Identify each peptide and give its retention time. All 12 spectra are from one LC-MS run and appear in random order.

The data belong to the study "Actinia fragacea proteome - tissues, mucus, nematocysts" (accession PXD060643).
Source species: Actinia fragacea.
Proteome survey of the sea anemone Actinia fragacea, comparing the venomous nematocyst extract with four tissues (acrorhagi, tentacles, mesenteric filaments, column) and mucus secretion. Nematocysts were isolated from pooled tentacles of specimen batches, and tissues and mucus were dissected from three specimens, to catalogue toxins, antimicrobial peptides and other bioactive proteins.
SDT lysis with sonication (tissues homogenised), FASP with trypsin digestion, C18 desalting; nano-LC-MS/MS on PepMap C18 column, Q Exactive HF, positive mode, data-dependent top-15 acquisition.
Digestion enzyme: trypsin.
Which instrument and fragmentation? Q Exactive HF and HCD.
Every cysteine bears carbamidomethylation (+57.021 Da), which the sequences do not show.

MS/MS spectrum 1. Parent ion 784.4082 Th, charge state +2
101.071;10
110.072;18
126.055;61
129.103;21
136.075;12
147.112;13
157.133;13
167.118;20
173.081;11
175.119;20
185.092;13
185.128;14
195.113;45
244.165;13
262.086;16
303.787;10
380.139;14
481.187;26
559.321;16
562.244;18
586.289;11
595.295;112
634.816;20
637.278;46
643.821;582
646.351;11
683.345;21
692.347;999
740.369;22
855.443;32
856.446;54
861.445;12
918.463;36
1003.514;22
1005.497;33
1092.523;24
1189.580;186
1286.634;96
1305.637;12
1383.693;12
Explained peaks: y1 +R (175.119), y5 (559.321), y6 +S (646.351), y9 +GSA (861.445), y10 +G (918.463), y11 +S (1005.497), y12 +S (1092.523), y13 +P (1189.580), y13^2 (595.295), y14 +P (1286.634), y14^2 (643.821), y15 +P (1383.693), y15^2 (692.347), b2 +LA (185.128), y13-18^2 (586.289), y14-18^2 (634.816), y15-18^2 (683.345), b2-18 (167.118), a2 (157.133), int PS (185.092), int PP (195.113)
Match: LAPPPSSGGSASPLSSR (confidence 99%)
Elution time: 29.7 minutes

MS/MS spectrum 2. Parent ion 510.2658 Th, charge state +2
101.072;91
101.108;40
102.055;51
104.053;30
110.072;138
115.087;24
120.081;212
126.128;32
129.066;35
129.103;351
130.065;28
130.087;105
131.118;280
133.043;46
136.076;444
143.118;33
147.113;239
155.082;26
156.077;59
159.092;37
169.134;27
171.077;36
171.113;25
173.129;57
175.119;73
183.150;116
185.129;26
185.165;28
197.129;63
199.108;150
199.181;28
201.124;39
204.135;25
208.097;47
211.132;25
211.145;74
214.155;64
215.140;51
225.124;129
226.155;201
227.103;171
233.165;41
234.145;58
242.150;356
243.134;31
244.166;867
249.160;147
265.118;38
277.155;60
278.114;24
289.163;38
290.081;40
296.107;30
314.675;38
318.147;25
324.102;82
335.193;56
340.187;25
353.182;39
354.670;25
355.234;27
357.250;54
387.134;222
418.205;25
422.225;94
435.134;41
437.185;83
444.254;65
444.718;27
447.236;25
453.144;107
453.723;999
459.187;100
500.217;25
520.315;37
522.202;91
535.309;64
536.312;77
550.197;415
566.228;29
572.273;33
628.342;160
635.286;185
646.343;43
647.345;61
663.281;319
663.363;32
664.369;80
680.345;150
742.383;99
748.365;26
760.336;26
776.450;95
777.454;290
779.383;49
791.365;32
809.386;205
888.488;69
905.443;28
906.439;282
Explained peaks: y1 +K (147.113), y2 +P (244.166), y3 +I (357.250), y4 +Y (520.315), y5 +C (680.345), y6 +E (809.386), y7 +P (906.439), y7^2 (453.723), b2 +IP (211.145), b3 +E (340.187), b4 +C (500.217), b5 +Y (663.281), y1-18 (129.103), y1-17 (130.087), y2-18 (226.155), y7-18^2 (444.718), a2 (183.150), a5 (635.286), int PEC (387.134), int ECY-18 (435.134), int CYI (437.185), int ECY (453.144), int PECY (550.197), int ECYI (566.228), int PECYIP (760.336), immonium K (101.108), immonium E (102.055), immonium C(cam) (133.043), immonium Y (136.076)
Match: IPECYIPK (confidence 99%)
Elution time: 32.2 minutes

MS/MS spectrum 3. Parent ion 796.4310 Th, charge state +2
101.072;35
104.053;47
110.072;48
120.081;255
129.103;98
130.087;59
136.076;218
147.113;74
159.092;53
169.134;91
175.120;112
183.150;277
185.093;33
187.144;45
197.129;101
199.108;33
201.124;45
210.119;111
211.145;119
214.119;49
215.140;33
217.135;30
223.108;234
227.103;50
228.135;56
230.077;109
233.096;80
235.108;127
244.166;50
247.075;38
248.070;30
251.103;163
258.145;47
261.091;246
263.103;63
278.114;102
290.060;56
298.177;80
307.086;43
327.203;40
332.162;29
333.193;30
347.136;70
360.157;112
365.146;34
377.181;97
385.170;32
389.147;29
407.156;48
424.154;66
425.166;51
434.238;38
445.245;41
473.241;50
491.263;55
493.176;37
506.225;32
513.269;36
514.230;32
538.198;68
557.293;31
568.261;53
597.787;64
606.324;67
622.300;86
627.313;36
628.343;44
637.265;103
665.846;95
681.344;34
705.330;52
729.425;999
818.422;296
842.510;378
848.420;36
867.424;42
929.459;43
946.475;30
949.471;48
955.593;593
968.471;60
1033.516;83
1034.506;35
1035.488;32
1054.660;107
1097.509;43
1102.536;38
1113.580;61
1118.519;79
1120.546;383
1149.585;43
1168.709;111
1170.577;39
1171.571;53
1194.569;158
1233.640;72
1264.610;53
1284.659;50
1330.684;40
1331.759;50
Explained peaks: y1 +R (175.120), y7 (729.425), y8 +L (842.510), y9 +L (955.593), y10 +V (1054.660), y11 +N (1168.709), y12 +Y (1331.759), b2 +ME (261.091), b3 +Y (424.154), b4 +N (538.198), b5 +V (637.265), a2 (233.096), int LPS (298.177), int NVL (327.203), int YNV (377.181), int EYN-18 (389.147), int EYN (407.156), int EYNV (506.225), immonium M (104.053), immonium Y (136.076)
Match: MEYNVLLPSGTLVR (confidence 99%)
Elution time: 64.4 minutes

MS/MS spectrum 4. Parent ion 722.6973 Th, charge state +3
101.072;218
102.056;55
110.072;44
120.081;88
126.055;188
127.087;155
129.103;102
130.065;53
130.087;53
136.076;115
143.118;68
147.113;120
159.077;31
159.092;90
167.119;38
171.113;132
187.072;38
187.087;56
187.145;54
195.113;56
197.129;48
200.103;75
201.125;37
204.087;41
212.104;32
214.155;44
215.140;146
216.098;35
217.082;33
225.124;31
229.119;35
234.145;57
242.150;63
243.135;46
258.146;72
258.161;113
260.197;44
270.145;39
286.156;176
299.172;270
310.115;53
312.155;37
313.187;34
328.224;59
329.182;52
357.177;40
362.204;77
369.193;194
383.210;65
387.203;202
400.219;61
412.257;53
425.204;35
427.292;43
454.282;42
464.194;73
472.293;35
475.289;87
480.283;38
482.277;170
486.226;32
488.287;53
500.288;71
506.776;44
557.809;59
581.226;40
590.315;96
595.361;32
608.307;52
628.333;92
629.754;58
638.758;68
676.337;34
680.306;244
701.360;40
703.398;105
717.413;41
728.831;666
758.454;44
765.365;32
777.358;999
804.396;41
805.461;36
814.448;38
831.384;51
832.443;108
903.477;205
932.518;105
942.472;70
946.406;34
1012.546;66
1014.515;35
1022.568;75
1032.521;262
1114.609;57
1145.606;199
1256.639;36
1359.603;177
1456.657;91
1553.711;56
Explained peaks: y1 +K (147.113), y2 +L (260.197), y5 +CST (608.307), y11 (1359.603), y11^2 (680.306), y12 +P (1456.657), y12^2 (728.831), y13 +P (1553.711), y13^2 (777.358), b2 +VW (286.156), b3 +T (387.203), b4 +L (500.288), y1-18 (129.103), y1-17 (130.087), b3-18 (369.193), b4-18 (482.277), b5-18 (595.361), a2 (258.161), a4 (472.293), int TLI (328.224), immonium E (102.056), immonium H (110.072), immonium W (159.092)
Match: VWTLIPPPECEHVCSTLK (confidence 99%)
Elution time: 55.5 minutes

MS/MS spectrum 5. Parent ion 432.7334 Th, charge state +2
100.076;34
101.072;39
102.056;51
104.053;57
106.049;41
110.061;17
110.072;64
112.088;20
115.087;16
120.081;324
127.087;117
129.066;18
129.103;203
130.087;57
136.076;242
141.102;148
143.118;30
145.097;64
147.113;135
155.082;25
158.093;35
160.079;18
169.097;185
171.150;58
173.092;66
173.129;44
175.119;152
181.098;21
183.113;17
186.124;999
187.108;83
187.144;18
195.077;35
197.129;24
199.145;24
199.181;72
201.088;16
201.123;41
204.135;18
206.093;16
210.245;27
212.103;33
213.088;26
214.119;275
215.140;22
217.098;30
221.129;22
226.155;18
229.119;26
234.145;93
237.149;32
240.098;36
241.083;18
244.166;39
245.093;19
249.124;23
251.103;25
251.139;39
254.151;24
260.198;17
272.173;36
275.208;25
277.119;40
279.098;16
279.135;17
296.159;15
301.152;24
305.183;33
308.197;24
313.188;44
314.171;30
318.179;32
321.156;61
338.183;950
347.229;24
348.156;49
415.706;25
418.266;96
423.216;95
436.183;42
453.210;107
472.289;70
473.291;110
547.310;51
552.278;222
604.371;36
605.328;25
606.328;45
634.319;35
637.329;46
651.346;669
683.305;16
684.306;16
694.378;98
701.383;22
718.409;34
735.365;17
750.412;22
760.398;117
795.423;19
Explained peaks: y1 +R (175.119), y2 +Y (338.183), y3 +D (453.210), y4 +V (552.278), y5 +V (651.346), y6 +V (750.412), b2 +NV (214.119), b3 +V (313.188), y1-17 (158.093), y2-17 (321.156), y3-17 (436.183), y5-17 (634.319), b3-17 (296.159), a2 (186.124), int VV-28 (171.150), int VV (199.145), int DY-28 (251.103), int DY (279.098), int VVD (314.171), immonium R-17 (112.088), immonium Y (136.076)
Match: NVVVDYR (confidence 99%)
Elution time: 22.1 minutes

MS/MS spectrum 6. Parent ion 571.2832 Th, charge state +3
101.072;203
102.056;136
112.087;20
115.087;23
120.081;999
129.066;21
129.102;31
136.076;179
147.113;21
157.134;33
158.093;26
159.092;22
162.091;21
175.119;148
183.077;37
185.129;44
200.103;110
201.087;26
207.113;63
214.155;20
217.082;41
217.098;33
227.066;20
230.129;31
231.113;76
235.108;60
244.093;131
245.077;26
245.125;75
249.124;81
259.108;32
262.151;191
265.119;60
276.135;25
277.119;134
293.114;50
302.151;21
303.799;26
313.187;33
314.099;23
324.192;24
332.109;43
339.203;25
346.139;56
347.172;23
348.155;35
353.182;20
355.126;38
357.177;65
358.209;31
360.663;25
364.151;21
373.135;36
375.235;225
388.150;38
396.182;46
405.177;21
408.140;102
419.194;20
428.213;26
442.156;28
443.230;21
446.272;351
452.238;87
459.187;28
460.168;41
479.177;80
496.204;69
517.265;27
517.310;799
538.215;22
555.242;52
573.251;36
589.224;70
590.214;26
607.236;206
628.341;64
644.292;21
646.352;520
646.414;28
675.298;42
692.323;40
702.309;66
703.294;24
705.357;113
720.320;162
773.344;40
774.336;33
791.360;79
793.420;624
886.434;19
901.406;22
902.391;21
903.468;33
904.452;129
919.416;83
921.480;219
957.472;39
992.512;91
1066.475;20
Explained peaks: y1 +R (175.119), y2 +S (262.151), y3 +I (375.235), y4 +A (446.272), y5 +A (517.310), y6 +E (646.352), y7 +F (793.420), y8 +Q (921.480), y9 +A (992.512), b2 +FS (235.108), b3 +E (364.151), b4 +D (479.177), b5 +Q (607.236), b6 +L (720.320), b7 +A (791.360), b8 +Q (919.416), b9 +F (1066.475), y1-17 (158.093), y2-17 (245.125), y3-17 (358.209), y6-18 (628.341), y8-18 (903.468), y8-17 (904.452), y8-18^2 (452.238), b2-18 (217.098), b3-18 (346.139), b5-18 (589.224), b5-17 (590.214), b6-18 (702.309), b6-17 (703.294), b7-18 (773.344), b7-17 (774.336), b8-18 (901.406), b8-17 (902.391), a2 (207.113), a6 (692.323), int LA-28 (157.134), int EA-18 (183.077), int LA (185.129), int AQ (200.103), int EA (201.087), int SE (217.082), int ED-18 (227.066), int DQ (244.093), int ED (245.077), int FE-28 (249.124), int FE-18 (259.108), int QF (276.135), int FE (277.119), int QLA (313.187), int SED-18 (314.099), int SED (332.109), int AQF (347.172), int FEA (348.155), int EDQ-18 (355.126), int DQL (357.177), int EDQ (373.135), int QFE (405.177), int FEAA (419.194), int DQLA (428.213), int SEDQ (460.168), immonium Q (101.072), immonium E (102.056), immonium R-17 (112.087), immonium F (120.081)
Match: FSEDQLAQFEAAISR (confidence 99%)
Elution time: 72.7 minutes

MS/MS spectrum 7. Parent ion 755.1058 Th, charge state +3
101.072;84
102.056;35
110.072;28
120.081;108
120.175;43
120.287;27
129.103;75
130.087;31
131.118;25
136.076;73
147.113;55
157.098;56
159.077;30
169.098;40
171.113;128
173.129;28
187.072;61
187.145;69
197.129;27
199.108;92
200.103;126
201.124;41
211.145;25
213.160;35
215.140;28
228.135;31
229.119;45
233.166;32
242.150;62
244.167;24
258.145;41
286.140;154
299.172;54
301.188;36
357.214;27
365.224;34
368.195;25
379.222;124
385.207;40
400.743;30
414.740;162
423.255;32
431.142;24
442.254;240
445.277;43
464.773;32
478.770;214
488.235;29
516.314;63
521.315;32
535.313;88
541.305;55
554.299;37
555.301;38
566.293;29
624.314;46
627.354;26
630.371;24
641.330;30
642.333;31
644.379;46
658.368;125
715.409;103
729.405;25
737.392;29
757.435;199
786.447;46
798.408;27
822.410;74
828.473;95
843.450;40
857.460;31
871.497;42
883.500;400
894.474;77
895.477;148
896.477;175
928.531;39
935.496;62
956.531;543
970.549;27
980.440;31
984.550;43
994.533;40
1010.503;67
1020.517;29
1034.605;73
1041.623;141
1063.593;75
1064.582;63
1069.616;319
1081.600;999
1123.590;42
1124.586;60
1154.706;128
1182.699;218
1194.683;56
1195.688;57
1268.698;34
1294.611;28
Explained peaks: y1 +K (147.113), y4 +GQI (445.277), y5 +A (516.314), y6 +Q (644.379), y7 +A (715.409), y8 +A (786.447), y9 +P (883.500), y9^2 (442.254), y10 +T (984.550), y11 +P (1081.600), y11^2 (541.305), y12 +I (1194.683), b6 (658.368), b7 +V (757.435), b7^2 (379.222), b8 +A (828.473), b8^2 (414.740), b9 +Q (956.531), b9^2 (478.770), b10 +I (1069.616), b10^2 (535.313), b11 +I (1182.699), y1-18 (129.103), y1-17 (130.087), y11-18 (1063.593), y11-17 (1064.582), y21-18^2 (1041.623), a6 (630.371), a9 (928.531), a11 (1154.706), int PA (169.098), int VA (171.113), int PT (199.108), int AQ (200.103), int IP (211.145), int IV (213.160), int QI (242.150), int VAQ (299.172), int PAAQ (368.195), int PTPAAQ (566.293), immonium Q (101.072), immonium Y (136.076), y12 iso1 (1195.688)
Match: YRGPAIVAQIIPTPAAQAGQIK (confidence 99%)
Elution time: 56.0 minutes

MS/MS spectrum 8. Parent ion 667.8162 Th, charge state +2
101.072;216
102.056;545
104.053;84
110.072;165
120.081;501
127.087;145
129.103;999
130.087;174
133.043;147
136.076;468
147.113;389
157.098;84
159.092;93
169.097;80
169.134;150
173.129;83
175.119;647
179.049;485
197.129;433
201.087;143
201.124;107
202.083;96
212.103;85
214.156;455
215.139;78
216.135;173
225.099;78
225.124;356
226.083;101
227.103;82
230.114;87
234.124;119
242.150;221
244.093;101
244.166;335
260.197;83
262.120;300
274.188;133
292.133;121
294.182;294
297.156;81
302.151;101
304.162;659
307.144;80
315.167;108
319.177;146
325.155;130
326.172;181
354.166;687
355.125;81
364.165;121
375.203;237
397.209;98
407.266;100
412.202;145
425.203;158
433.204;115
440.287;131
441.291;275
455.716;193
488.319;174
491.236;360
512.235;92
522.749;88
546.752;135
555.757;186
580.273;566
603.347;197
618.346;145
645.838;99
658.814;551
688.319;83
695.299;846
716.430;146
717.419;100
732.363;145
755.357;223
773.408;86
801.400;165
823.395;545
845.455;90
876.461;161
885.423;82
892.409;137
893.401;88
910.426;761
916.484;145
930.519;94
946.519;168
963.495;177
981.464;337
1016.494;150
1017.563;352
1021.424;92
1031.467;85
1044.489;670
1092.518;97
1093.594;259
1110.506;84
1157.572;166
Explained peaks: y1 +R (175.119), y2 +E (304.162), y3 +E (433.204), y4 +F (580.273), y5 +D (695.299), y6 +K (823.395), y6^2 (412.202), y7 +S (910.426), y7^2 (455.716), y8 +A (981.464), y8^2 (491.236), y9 +E (1110.506), y9^2 (555.757), b2 +(pyro)-QL (225.124), b3 +E (354.166), b4 +A (425.203), b5 +S (512.235), b7 +KD (755.357), b9 +FE (1031.467), y7-18 (892.409), y7-17 (893.401), y9-18^2 (546.752), a2 (197.129), a3 (326.172), a4 (397.209), p-18^2 (658.814), int EA (201.087), int SK (216.135), immonium Q (101.072), immonium E (102.056), immonium F (120.081)
Match: (pyro)-QLEASKDFEER (confidence 99%)
Elution time: 36.3 minutes

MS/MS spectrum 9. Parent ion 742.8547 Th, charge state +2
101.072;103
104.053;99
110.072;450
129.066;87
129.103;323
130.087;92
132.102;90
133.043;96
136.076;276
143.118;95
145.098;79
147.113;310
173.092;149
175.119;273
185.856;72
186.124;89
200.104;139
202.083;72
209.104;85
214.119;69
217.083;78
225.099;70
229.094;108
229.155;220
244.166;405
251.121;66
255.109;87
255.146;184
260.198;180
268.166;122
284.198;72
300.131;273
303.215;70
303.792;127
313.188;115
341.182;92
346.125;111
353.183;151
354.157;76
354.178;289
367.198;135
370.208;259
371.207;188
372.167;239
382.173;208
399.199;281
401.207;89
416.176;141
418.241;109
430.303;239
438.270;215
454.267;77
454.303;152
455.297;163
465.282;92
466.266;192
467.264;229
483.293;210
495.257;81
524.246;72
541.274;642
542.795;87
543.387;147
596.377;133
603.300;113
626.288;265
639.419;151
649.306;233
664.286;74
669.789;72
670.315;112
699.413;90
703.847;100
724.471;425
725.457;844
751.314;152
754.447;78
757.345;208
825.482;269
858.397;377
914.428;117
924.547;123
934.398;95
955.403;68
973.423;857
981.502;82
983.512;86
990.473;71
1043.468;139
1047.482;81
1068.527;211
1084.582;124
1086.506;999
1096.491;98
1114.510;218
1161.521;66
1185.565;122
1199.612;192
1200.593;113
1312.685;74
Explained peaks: y1 +R (175.119), y5 (541.274), y6 +E (670.315), y7 +S (757.345), y8 +T (858.397), y9 +D (973.423), y10 +L (1086.506), b2 +AG (129.066), b4 +GN (300.131), b5 +V (399.199), y5-17 (524.246), b5-17 (382.173), b6-17 (495.257), a2 (101.072), a5 (371.207), int GGN (229.094)
Match: AGGNVLDTSEPGPDR (confidence 99%)
Elution time: 27.7 minutes

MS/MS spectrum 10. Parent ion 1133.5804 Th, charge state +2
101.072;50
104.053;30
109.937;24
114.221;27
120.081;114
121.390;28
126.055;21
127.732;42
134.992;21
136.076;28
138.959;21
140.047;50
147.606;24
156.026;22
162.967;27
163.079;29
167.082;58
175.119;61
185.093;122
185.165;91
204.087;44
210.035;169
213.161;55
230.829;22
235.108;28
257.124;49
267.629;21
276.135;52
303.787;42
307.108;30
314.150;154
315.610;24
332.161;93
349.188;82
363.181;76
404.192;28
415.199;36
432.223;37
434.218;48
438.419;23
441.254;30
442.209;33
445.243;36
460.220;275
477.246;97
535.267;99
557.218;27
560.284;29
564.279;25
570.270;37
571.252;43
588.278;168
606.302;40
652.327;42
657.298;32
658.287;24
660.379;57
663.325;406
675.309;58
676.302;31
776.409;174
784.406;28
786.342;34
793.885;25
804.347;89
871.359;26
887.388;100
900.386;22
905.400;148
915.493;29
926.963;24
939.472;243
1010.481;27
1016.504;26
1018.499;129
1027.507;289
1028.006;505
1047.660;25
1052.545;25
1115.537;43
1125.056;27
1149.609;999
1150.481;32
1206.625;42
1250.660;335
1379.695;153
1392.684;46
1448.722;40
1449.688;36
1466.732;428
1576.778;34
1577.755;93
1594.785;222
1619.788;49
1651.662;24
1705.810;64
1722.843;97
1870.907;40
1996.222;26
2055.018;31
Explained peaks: y1 +R (175.119), y3 +GM (363.181), y4 +A (434.218), y5 +T (535.267), y6 +A (606.302), y7 +G (663.325), y8 +L (776.409), y9 +Y (939.472), y11 +PI (1149.609), y12 +T (1250.660), y13 +E (1379.695), y14 +S (1466.732), y15 +Q (1594.785), y16 +Q (1722.843), y19^2 +PSF (1027.507), b2 +LV (213.161), b9 (1016.504), y14-18 (1448.722), y15-18 (1576.778), y15-17 (1577.755), y16-17 (1705.810), y19-18^2 (1018.499), a2 (185.165), int PS-18 (167.082), int PS (185.093), int SF (235.108), int QQ (257.124), int FQ (276.135), int PSF-18 (314.150), int PSF (332.161), int FQQ (404.192), int PSFQ (460.220), int PSFQQ (588.278), int PSFQQS (675.309), immonium Q (101.072), immonium M (104.053), immonium F (120.081), immonium Y (136.076), y19^2 iso1 (1028.006)
Match: LVPSFQQSETPIYLGATAGMR (confidence 99%)
Elution time: 66.8 minutes

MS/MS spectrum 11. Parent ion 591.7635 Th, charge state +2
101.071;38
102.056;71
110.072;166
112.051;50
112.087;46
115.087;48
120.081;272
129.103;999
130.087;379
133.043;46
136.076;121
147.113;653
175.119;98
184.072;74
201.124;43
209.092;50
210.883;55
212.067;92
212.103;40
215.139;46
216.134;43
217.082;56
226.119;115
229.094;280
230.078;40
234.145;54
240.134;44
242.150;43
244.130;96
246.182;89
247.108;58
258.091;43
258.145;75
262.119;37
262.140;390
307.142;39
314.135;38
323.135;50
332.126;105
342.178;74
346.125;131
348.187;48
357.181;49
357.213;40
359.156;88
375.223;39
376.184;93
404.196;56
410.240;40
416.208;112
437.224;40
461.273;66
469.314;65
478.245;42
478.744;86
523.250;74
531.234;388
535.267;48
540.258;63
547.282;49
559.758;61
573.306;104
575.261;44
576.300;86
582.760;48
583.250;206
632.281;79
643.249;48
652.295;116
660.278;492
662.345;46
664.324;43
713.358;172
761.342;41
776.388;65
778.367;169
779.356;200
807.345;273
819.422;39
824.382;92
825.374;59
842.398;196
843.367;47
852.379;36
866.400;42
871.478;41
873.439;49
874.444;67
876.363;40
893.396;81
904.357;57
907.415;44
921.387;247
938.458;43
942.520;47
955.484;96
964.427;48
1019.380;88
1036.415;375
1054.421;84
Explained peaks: y1 +K (147.113), y2 +D (262.140), y3 +N (376.184), y4 +F (523.250), y5 +E (652.295), b3 +RVC (416.208), b4 +D (531.234), b5 +E (660.278), b6 +F (807.345), b7 +N (921.387), b8 +D (1036.415), y1-18 (129.103), y1-17 (130.087), y2-18 (244.130), y3-17 (359.156), b5-17 (643.249), b7-17 (904.357), b8-17 (1019.380), a5 (632.281), a6 (779.356), a7 (893.396), p-18^2 (582.760), p-17^2 (583.250), int ND (230.078), int FN (262.119), immonium E (102.056), immonium R-17 (112.087), immonium F (120.081), immonium C(cam) (133.043)
Match: RVCDEFNDK (confidence 99%)
Elution time: 13.0 minutes

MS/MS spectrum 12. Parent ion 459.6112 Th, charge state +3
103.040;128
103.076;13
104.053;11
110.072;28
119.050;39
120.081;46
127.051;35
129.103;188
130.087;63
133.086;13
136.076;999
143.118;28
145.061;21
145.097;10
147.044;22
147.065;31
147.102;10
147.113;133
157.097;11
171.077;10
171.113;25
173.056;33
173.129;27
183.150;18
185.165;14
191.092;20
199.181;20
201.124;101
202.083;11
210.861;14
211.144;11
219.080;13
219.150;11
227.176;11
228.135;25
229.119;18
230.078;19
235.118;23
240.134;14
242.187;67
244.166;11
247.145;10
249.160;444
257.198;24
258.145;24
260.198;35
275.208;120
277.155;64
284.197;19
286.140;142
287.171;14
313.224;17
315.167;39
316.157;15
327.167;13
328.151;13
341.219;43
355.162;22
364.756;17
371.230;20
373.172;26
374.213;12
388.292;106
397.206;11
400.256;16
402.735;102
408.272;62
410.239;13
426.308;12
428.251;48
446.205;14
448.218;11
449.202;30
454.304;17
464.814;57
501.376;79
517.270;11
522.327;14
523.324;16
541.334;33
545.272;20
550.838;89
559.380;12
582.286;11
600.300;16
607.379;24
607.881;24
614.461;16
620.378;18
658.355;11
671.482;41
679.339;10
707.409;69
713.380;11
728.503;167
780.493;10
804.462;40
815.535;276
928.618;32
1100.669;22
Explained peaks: y1 +K (147.113), y2 +K (275.208), y3 +L (388.292), y4 +I (501.376), y5 +L (614.461), y6 +G (671.482), y7 +G (728.503), y7^2 (364.756), y8 +S (815.535), y8^2 (408.272), y9 +L (928.618), y9^2 (464.814), y10^2 +D (522.327), y11 +G (1100.669), y11^2 (550.838), y12^2 +L (607.379), b2 +YL (277.155), b4 +GD (449.202), y1-18 (129.103), y1-17 (130.087), y2-18 (257.198), a2 (249.160), int SG-18 (127.051), int LG-28 (143.118), int SG (145.061), int LG (171.113), int GD (173.056), int LS-28 (173.129), int LI-28 (199.181), int LS (201.124), int SGG (202.083), int LI (227.176), int GGL (228.135), int DL (229.119), int LSG-18 (240.134), int LK (242.187), int LSG (258.145), int GLI (284.197), int LGD (286.140), int LSGG (315.167), int GGLI (341.219), int GDLS (373.172), immonium Y (136.076), y12^2 iso1 (607.881)
Match: YLGDLSGGLILKK (confidence 99%)
Elution time: 49.3 minutes